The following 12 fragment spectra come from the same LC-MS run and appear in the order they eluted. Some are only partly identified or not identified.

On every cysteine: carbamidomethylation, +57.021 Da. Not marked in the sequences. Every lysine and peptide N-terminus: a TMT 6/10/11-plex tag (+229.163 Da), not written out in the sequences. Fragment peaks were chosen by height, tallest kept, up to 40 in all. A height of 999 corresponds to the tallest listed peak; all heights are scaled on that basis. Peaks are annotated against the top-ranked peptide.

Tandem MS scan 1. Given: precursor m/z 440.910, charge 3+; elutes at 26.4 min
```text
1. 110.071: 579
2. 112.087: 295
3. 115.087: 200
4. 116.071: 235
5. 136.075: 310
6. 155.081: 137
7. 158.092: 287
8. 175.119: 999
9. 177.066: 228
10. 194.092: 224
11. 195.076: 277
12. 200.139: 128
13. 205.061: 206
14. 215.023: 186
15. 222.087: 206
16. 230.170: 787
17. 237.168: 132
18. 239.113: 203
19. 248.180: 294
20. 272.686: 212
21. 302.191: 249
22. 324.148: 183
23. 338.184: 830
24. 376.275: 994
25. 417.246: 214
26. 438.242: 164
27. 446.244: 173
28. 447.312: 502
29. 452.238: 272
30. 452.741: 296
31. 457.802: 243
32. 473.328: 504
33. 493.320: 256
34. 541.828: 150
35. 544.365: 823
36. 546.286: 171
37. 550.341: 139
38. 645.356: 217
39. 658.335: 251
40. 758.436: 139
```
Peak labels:
mz,ion
175.119,y1
417.246,y3
546.286,y4
645.356,y5
338.184,b4 2+
452.238,b6 2+
158.092,y1-NH3
658.335,b4-NH3
112.087,immonium R-NH3
230.170,cleaved tag
452.741,b6 2+ isotope
Possible sequences:
#1 SRSDVELER with an M+1 precursor | 0.98
Molecular formula: C51[13C]4H95N16[15N]O20 | Share of listed intensity explained: 36% | Backbone bonds with an ion: 4 of 8 | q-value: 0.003 | Measured neutral mass: 1319.708 Da (M+1 peak)

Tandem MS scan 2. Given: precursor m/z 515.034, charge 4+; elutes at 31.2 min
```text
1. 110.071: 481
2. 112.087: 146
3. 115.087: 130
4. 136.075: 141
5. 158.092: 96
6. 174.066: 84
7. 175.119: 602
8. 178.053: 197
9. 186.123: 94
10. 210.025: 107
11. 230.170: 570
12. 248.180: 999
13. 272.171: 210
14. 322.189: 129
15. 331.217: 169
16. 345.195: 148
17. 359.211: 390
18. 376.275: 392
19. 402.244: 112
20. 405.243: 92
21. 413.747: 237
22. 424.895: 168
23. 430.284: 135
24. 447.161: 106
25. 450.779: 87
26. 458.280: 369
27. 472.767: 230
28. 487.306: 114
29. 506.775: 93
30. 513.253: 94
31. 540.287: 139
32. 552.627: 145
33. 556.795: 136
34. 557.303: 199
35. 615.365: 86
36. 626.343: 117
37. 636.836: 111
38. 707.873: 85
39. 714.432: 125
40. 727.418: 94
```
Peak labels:
mz,ion
175.119,y1
402.244,y3
472.767,y8 2+
359.211,b1
322.189,b4 2+
556.795,b9 2+
158.092,y1-NH3
626.343,b4-NH3
331.217,a1
112.087,immonium R-NH3
230.170,cleaved tag
Possible sequences:
#1 EGARPISGDTGLRDVQR with an M+1 precursor | 0.85
Molecular formula: C82[13C]4H147N28[15N]O29 | Share of listed intensity explained: 33% | Backbone bonds with an ion: 5 of 16 | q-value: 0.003 | Measured neutral mass: 2056.107 Da (M+1 peak)

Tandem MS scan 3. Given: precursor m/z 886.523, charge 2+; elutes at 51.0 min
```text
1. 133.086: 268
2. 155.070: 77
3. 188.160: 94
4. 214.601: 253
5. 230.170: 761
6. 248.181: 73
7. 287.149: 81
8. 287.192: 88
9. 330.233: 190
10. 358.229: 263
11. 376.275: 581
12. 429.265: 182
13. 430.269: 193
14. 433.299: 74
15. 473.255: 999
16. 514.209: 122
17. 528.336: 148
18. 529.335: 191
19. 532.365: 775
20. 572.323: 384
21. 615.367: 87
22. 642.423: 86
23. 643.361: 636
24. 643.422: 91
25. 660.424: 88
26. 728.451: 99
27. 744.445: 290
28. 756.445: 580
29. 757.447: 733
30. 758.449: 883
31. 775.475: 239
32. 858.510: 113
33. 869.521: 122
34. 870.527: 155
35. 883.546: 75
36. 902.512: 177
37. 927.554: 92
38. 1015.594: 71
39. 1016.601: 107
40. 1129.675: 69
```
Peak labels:
mz,ion
376.275,y1
532.365,y3
744.445,y5
902.512,y7
1015.594,y8
287.192,b1
358.229,b2
473.255,b3
572.323,b4
643.361,b5
756.445,b6
869.521,b7
330.233,a2
615.367,a5
728.451,a6
230.170,cleaved tag
757.447,b6 isotope
870.527,b7 isotope
1016.601,y8 isotope
Possible sequences:
#1 GADVALIGTPDGVK with an M+1 precursor | 0.99
Molecular formula: C73[13C]8H137N17[15N]2O24 | Share of listed intensity explained: 67% | Backbone bonds with an ion: 10 of 13 | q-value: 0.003 | Measured neutral mass: 1771.031 Da (M+1 peak)

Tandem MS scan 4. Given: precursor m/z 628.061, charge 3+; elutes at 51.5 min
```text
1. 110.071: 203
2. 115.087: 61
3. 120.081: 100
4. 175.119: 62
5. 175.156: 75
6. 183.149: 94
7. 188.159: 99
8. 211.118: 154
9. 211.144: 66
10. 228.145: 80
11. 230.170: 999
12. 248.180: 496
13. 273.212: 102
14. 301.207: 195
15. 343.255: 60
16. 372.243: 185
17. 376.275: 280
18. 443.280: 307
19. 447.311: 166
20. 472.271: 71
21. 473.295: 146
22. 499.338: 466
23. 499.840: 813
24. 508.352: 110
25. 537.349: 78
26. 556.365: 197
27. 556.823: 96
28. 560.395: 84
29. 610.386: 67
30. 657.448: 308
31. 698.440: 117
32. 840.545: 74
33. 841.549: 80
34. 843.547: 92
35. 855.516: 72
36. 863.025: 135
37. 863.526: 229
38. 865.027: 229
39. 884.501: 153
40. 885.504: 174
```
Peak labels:
mz,ion
376.275,y1
447.311,y2
560.395,y3
657.448,y4
499.338,y7 2+
301.207,b1
372.243,b2
443.280,b3
556.365,b4
698.440,b6
884.501,b8
273.212,a1
230.170,cleaved tag
499.840,y7 2+ isotope
885.504,b8 isotope
Possible sequences:
#1 AAALAAADARIPLAK with an M+1 precursor | 0.99
Molecular formula: C79[13C]8H151N21[15N]2O22 | Share of listed intensity explained: 60% | Backbone bonds with an ion: 10 of 14 | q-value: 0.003 | Measured neutral mass: 1881.161 Da (M+1 peak)

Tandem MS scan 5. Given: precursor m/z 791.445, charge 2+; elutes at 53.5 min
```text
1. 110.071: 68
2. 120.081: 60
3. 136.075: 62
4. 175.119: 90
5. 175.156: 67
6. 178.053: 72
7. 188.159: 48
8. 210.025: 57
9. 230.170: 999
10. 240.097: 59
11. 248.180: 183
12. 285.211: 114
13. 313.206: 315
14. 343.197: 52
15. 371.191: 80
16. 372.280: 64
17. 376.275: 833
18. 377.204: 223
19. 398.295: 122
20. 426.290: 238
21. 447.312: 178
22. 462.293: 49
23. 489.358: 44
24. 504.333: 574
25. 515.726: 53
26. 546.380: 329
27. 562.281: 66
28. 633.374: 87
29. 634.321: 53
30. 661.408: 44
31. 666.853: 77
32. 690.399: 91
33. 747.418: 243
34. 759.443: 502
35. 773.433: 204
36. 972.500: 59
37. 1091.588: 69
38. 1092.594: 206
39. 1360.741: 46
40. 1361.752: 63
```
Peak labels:
mz,ion
376.275,y1
489.358,y2
546.380,y3
661.408,y4
1091.588,y8
377.204,b1
426.290,b2-CH4SO
462.293,a2
120.081,immonium F
230.170,cleaved tag
1092.594,y8 isotope
Possible sequences:
#1 M[Oxidation]IPGFEDGIK with an M+1 precursor | 0.99
Molecular formula: C66[13C]8H119N13[15N]2O20S | Share of listed intensity explained: 45% | Backbone bonds with an ion: 6 of 9 | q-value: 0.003 | Measured neutral mass: 1580.875 Da (M+1 peak)

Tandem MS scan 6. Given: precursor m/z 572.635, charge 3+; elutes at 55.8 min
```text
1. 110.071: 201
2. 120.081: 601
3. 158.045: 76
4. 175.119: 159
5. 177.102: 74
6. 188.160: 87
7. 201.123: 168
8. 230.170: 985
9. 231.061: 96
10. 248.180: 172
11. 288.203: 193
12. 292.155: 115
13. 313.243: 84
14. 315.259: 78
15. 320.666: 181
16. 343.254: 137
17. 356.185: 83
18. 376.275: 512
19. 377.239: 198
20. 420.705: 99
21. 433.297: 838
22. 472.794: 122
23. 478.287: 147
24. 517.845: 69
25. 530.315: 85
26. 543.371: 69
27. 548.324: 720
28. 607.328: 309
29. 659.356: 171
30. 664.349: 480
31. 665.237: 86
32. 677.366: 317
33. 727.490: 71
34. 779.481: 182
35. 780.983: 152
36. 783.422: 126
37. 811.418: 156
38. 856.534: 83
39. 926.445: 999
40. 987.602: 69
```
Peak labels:
mz,ion
376.275,y1
433.297,y2
548.324,y3
677.366,y4
377.239,b1
478.287,b2
607.328,b3
664.349,b4
811.418,b5
926.445,b6
530.315,y3-H2O
659.356,y4-H2O
783.422,a5
120.081,immonium F
230.170,cleaved tag
Possible sequences:
#1 FTEGFDIEN[Deamidated]GK | 0.90
Molecular formula: C72[13C]8H120N14[15N]2O25 | Share of listed intensity explained: 70% | Backbone bonds with an ion: 10 of 10 | Measured neutral mass: 1714.883 Da

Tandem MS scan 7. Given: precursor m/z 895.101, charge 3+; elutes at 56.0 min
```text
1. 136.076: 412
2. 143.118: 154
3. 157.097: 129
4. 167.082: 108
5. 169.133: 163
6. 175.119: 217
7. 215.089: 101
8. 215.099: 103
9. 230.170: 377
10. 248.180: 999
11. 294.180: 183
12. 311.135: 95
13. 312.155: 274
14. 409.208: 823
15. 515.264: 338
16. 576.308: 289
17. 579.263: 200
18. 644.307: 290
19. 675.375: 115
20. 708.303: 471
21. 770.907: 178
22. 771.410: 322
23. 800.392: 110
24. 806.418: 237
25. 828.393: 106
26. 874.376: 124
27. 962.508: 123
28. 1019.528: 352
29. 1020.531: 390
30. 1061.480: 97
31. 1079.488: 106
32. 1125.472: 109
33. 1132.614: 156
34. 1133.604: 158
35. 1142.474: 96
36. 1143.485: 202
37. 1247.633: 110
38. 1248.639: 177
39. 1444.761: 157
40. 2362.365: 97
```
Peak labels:
mz,ion
175.119,y1
576.308,y6
675.375,y7
806.418,y8
962.508,y10
1019.528,y11
1132.614,y12
1247.633,y13
770.907,y16 2+
579.263,b3
708.303,b4
1142.474,b8
515.264,b3-CH4SO
644.307,b4-CH4SO
828.393,b6-CH4SO
874.376,b6-H2O
294.180,internal PPV
312.155,internal PVD
409.208,internal PPVD
136.076,immonium Y
230.170,cleaved tag
771.410,y16 2+ isotope
1020.531,y11 isotope
1143.485,b8 isotope
1248.639,y13 isotope
Possible sequences:
#1 M[Oxidation]SDEPSYSPPVDIGGVMVGGTVSR with an M+1 precursor | 0.90
Molecular formula: C111[13C]4H185N28[15N]O40S2 | Share of listed intensity explained: 71% | Backbone bonds with an ion: 11 of 23 | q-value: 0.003 | Measured neutral mass: 2682.281 Da (M+1 peak)

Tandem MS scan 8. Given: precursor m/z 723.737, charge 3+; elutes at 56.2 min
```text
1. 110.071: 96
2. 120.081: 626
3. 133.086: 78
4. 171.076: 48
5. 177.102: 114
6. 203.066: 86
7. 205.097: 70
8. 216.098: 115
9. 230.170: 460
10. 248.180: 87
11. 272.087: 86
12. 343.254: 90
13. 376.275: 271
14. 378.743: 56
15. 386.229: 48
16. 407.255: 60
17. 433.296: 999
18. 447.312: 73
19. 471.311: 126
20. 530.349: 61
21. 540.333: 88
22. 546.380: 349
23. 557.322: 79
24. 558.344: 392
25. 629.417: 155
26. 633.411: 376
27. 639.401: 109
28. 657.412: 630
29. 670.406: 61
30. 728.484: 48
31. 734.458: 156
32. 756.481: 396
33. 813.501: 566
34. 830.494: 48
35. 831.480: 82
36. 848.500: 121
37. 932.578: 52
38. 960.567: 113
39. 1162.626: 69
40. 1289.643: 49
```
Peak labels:
mz,ion
376.275,y1
433.296,y2
546.380,y3
633.411,y4
734.458,y5
848.500,y6
343.254,b1
471.311,b3
558.344,b4
657.412,b5
756.481,b6
813.501,b7
960.567,b8
1162.626,b10
830.494,y6-H2O
831.480,y6-NH3
540.333,b4-H2O
639.401,b5-H2O
530.349,a4
629.417,a5
728.484,a6
932.578,a8
177.102,internal GF-CO
203.066,internal SD
205.097,internal GF
216.098,internal NT
120.081,immonium F
230.170,cleaved tag
Possible sequences:
#1 LGASVVGFSDSANTSLGK with an M+1 precursor | 0.99
Molecular formula: C89[13C]8H160N22[15N]2O31 | Share of listed intensity explained: 89% | Backbone bonds with an ion: 14 of 17 | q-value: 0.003 | Measured neutral mass: 2168.189 Da (M+1 peak)

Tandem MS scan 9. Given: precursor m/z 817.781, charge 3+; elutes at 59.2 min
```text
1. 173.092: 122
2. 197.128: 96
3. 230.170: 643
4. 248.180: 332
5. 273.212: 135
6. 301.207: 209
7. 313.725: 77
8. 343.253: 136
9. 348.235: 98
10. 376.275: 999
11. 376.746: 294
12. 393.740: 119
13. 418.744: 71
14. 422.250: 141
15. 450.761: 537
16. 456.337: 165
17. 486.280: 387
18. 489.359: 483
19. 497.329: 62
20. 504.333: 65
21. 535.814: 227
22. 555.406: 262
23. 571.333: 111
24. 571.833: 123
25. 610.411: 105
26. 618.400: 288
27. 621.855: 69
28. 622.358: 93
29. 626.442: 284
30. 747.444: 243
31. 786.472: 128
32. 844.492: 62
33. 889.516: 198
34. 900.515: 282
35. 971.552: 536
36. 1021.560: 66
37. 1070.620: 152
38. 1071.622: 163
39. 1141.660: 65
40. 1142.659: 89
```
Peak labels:
mz,ion
376.275,y1
489.359,y2
618.400,y3
747.444,y4
889.516,y6
343.253,b1
456.337,b2
555.406,b3
626.442,b4
786.472,b5
900.515,b7
971.552,b8
1070.620,b9
1141.660,b10
173.092,internal AT
230.170,cleaved tag
1071.622,b9 isotope
1142.659,b10 isotope
Possible sequences:
#1 IIVACGGAVATSTMAAEEIK with an M+1 precursor | 0.90
Molecular formula: C100[13C]8H186N24[15N]2O33S2 | Share of listed intensity explained: 60% | Backbone bonds with an ion: 14 of 19 | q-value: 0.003 | Measured neutral mass: 2450.321 Da (M+1 peak)

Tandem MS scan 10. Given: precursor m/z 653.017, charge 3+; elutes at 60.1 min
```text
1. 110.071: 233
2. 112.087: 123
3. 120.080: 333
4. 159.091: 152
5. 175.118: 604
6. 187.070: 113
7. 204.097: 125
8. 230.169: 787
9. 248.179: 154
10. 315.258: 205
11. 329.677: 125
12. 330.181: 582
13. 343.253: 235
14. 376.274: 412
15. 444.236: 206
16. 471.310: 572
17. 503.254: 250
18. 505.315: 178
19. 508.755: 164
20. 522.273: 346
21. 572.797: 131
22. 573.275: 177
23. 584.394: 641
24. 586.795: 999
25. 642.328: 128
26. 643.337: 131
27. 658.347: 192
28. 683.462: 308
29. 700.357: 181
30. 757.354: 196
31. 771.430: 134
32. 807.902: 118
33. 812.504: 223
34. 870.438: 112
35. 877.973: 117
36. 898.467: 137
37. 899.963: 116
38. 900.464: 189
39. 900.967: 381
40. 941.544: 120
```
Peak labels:
mz,ion
204.097,y2
658.347,b3
329.677,b3 2+
771.430,b4
522.273,b7 2+
586.795,b8 2+
643.337,b9 2+
700.357,b10 2+
187.070,y2-NH3
110.071,immonium H
230.169,cleaved tag
Possible sequences:
#1 QYHLSANEINQIINA | 0.90
Molecular formula: C83[13C]4H138N23[15N]O27 | Share of listed intensity explained: 32% | Backbone bonds with an ion: 7 of 14 | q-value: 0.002 | Measured neutral mass: 1956.029 Da
Another precursor seems to contribute: IQLVEEELDRAQER, 3+, precursor 653.02. Ions: y1 175.118, b2 471.310, y4 503.254, b3 584.394, b4 683.462, b5 812.504, b6 941.544

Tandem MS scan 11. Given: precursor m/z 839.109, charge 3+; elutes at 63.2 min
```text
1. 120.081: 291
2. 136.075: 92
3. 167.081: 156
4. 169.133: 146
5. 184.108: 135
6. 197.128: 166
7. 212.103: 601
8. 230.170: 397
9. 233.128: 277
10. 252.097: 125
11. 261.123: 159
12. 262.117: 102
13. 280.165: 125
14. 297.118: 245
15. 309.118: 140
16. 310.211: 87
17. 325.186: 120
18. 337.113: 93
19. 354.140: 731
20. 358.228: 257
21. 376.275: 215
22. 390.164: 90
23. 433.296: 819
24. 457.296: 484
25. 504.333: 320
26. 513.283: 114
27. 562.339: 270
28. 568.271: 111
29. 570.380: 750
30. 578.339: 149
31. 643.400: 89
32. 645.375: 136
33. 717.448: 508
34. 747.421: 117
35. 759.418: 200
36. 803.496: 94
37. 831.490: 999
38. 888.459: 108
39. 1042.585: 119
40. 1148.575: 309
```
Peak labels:
mz,ion
376.275,y1
433.296,y2
562.339,y3
358.228,b1
457.296,b2
570.380,b3
717.448,b4
831.490,b5
1042.585,b7
645.375,y4-CH4SO
759.418,y5-CH4SO
888.459,y6-CH4SO
1148.575,y8-CH4SO
803.496,a5
184.108,internal NP-CO
212.103,internal NP
233.128,internal PY-CO
261.123,internal PY
262.117,internal FN
325.186,internal PNL
390.164,internal PYE
120.081,immonium F
136.075,immonium Y
230.170,cleaved tag
Possible sequences:
#1 QVIFNPNLFPYENM[Oxidation]EGK with an M+1 precursor | 0.98
Molecular formula: C110[13C]8H178N24[15N]2O32S | Share of listed intensity explained: 72% | Backbone bonds with an ion: 9 of 16 | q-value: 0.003 | Measured neutral mass: 2514.305 Da (M+1 peak)

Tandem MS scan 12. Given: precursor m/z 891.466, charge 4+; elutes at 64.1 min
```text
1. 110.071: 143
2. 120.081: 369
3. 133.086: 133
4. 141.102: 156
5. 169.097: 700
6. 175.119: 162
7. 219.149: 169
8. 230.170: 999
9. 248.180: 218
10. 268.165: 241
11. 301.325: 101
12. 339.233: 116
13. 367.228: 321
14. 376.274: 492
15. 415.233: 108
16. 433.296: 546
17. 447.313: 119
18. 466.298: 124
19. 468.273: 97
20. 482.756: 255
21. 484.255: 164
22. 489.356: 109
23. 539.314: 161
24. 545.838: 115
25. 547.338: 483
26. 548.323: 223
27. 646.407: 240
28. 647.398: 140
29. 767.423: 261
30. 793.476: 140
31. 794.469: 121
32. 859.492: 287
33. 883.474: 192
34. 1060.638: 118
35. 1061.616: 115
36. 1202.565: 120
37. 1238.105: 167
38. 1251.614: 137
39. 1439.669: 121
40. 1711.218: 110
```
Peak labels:
mz,ion
376.274,y1
433.296,y2
548.323,y3
647.398,y4
1061.616,y8
367.228,b1
468.273,b2
539.314,b3
767.423,b5
1251.614,b21 2+
482.756,b8-H2O 2+
339.233,a1
268.165,internal VPA
415.233,internal PAVF
110.071,immonium H
120.081,immonium F
230.170,cleaved tag
Possible sequences:
#1 HTAIDGGTFQNEITDRNVM[Oxidation]GVPAVFVN[Deamidated]GK | 0.40
#2 HTAIDGGTFQN[Deamidated]EITDRNVM[Oxidation]GVPAVFVNGK | 0.20
#3 HTAIDGGTFQNEITDRN[Deamidated]VM[Oxidation]GVPAVFVNGK | 0.20
#4 HTAIDGGTFQNEITDRNVM[Oxidation]GVPAVFVNGK with an M+1 precursor | 0.05
Deamidation and a 13C precursor both add about 1 Da.
Measured neutral mass: 3561.835 Da

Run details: The proteins underwent trypsin digestion.